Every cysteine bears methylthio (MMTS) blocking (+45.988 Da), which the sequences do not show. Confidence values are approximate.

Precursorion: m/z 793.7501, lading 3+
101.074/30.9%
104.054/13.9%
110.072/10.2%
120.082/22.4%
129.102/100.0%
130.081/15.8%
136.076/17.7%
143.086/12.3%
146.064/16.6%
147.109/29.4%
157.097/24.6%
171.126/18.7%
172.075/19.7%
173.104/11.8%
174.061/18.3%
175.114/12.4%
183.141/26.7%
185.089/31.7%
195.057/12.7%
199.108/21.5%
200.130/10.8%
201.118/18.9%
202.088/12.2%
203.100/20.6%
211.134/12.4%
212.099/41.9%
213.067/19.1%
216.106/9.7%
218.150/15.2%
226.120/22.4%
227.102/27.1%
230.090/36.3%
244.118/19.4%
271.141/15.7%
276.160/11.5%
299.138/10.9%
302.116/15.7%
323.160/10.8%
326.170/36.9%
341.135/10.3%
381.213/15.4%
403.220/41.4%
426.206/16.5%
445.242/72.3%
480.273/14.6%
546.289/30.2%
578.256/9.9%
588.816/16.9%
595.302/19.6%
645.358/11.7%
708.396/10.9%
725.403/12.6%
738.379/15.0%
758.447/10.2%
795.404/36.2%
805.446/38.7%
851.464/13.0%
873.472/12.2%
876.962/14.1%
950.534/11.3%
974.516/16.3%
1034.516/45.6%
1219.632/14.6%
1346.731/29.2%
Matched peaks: 445.242 (y5), 546.289 (y6 +T), 645.358 (y7 +V), 758.447 (y8 +L), 873.472 (y9 +D), 974.516 (y10 +T), 157.097 (b2 +VG), 271.141 (b3 +N), 129.102 (a2), 299.138 (internal PGGS), 104.054 (immonium M), 120.082 (immonium F)
Likeliest peptide: VGNENDIFKIM[+15.9949]KTDLVTPGGSK
Probability correct: 0.90
Competing matches: none
Modifications: oxidation on M11; Chemical formula: C103H171N27O35S; Calculated monoisotopic mass: 2378.2152 Da; Precursor error: +5.6 ppm; Intensity explained: 25%; Cleavages seen: 8 of 21; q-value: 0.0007

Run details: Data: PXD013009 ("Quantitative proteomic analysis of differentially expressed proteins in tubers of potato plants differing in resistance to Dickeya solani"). Material from Solanum tuberosum was analysed. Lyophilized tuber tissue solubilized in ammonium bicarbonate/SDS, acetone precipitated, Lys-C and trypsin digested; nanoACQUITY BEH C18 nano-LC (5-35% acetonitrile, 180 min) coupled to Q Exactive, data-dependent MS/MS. Proteins were digested with trypsin. Recorded on Q Exactive.